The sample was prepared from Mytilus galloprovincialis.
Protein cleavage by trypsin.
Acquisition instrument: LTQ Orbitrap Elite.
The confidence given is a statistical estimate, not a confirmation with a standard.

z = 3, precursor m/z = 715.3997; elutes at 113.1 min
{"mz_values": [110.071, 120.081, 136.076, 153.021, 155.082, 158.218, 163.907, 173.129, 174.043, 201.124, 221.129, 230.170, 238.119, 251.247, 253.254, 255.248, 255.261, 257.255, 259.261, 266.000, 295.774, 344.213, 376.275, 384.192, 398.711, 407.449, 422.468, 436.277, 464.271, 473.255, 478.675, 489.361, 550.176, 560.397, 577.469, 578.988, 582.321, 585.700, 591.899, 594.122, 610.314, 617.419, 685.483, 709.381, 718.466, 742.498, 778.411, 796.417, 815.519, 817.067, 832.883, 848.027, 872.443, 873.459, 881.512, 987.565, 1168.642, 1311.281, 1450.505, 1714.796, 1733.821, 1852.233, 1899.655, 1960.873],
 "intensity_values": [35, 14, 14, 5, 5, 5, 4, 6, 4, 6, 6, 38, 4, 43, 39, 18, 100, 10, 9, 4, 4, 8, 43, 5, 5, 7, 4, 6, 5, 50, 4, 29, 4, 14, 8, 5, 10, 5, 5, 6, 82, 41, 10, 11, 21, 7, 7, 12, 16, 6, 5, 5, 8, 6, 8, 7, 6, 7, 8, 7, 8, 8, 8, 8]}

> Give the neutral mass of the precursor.
2143.177 Da, i.e. (m/z − 1.00728) × 3.

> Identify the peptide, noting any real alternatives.
(+229.16)-NEHVSLTFDGPTGALK(+229.16) (confidence 99%)

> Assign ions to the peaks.
110.07 is immonium H | 120.08 is immonium F | 155.08 is GP internal | 173.13 is SL-28 internal | 201.12 is SL internal | 230.17 is cleaved tag | 344.21 is b1 | 376.28 is y1 | 398.71 is b5^2 | 473.26 is b2 | 489.36 is y2 | 560.40 is y3 | 582.32 is a3 | 610.31 is b3 | 617.42 is y4 | 709.38 is b4 | 718.47 is y5 | 778.41 is b5-18 | 796.42 is b5 | 815.52 is y6 | 987.57 is y8

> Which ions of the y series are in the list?
y1, y2, y3, y4, y5, y6 and y8.

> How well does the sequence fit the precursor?
Calc. m/z 715.3966, error +4.4 ppm.

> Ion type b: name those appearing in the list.
b1, b2, b3, b4 and b5.

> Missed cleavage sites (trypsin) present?
Zero.